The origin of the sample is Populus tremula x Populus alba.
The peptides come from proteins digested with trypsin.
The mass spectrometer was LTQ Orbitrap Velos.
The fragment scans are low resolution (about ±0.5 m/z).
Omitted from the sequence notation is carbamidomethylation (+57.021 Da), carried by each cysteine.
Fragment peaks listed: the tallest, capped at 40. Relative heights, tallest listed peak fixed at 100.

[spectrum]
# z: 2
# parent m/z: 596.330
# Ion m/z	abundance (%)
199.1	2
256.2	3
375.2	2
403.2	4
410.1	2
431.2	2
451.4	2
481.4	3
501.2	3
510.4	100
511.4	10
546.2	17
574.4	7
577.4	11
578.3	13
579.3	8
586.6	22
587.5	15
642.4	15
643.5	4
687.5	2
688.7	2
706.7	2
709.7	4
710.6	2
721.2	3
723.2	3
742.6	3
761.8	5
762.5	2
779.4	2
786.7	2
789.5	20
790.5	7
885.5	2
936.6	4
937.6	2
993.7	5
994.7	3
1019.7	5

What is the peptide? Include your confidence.
TPGFFSPLAVR, confident

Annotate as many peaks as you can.
b2 at 199.1 | a4 at 375.2 | b4 at 403.2 | y10²⁺ at 546.2 | y6 at 642.4 | y6 13C at 643.5 | y7 at 789.5 | y7 13C at 790.5 | y8 at 936.6 | y8 13C at 937.6 | y9 at 993.7 | y9 13C at 994.7

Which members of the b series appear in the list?
b2 and b4.

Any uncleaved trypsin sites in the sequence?
Zero missed sites.

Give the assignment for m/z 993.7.
The signal at m/z 993.7 is annotated y9: the last 9 residues (GFFSPLAVR), charge 1+.

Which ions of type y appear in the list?
y6, y7, y8, y9 and y10.